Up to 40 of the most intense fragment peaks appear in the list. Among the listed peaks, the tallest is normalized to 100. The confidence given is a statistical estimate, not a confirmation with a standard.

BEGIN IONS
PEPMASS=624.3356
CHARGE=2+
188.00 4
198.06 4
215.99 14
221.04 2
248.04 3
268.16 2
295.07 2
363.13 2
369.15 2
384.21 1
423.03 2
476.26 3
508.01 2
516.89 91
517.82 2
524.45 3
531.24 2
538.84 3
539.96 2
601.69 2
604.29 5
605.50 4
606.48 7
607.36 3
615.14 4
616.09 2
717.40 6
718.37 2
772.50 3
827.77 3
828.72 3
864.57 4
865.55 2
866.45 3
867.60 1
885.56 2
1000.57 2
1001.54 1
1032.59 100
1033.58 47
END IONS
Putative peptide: (+57.02)-SAPAFIQLDTK (prob. 0.60)
Interpreted peaks:
1032.59  y9
516.89  y9(2+)
1033.58  y9 isotope
215.99  b2
717.40  y6
604.29  y5
198.06  b2-18
864.57  y7
188.00  a2
248.04  y2
476.26  y4
772.50  b7
885.56  b8
531.24  b5
363.13  y3
1000.57  b9
865.55  y7 isotope
718.37  y6 isotope
1001.54  b9 isotope

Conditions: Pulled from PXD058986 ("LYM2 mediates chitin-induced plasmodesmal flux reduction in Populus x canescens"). Taxonomy: Populus tremula x Populus alba. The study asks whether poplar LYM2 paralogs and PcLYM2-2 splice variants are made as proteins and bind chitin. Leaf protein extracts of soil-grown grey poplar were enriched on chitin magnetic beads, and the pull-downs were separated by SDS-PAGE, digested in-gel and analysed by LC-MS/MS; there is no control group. Leaf extract chitin magnetic-bead pull-down, SDS-PAGE, excised gel region in-gel trypsin digest, C18 stage tip; nanoLC on Acclaim PepMap RSLC, Orbitrap Velos Pro, data-dependent top15 CID in ion trap (MaxQuant peak lists). Conditions of this sample: strain: INRA 717-1B4; material: leaf; extract: chitin bead affinity pull-down, SDS-PAGE gel slice in-gel tryptic digest. The digest was prepared with trypsin. The mass spectrometer used for acquisition was LTQ Orbitrap Velos. Fragment m/z values are accurate only to about 0.5.